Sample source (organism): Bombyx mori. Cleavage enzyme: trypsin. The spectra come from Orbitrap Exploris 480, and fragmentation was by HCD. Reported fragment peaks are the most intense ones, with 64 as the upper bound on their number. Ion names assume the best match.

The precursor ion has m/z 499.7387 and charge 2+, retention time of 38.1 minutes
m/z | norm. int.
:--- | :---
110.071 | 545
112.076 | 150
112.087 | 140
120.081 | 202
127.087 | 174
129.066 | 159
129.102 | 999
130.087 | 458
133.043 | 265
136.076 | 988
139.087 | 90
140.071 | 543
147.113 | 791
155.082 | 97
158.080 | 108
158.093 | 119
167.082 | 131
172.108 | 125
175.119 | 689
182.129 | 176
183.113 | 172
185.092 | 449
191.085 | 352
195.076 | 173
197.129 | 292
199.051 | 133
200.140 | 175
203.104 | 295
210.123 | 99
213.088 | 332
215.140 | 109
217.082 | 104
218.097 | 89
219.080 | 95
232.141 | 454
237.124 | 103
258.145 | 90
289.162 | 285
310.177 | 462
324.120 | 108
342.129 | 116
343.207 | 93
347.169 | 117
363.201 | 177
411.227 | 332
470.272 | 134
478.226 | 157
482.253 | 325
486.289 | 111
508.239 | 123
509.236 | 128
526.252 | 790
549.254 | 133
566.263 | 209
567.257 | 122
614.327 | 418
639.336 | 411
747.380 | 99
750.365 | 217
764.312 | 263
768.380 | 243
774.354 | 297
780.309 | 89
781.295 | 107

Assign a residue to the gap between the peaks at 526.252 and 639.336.
Measured gap 113.084 versus residue mass 113.084: a match to leucine or isoleucine (L/I).

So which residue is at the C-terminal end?
Lysine (K).

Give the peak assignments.
147.113: y1 +K
310.177: y2 +Y
411.227: y3 +T
526.252: y4 +D
639.336: y5 +I
768.380: y6 +E
129.102: y1-H2O
130.087: y1-NH3
508.239: y4-H2O
750.365: y6-H2O
213.088: b2-H2O
342.129: b3-H2O
203.104: a2
136.076: immonium Y

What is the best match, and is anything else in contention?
{"ETEIDTYK": "firm"}

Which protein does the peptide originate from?
Carboxylesterase type B domain-containing protein (733006, A0A8R2M7F2), residues 666 to 673 (shared; other genes: 3).

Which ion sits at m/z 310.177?
m/z: 310.177 | Ion: y2 | Description: the last 2 residues (YK), charge 1+

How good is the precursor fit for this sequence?
The error is +2.4 ppm relative to the theoretical m/z of 499.7375.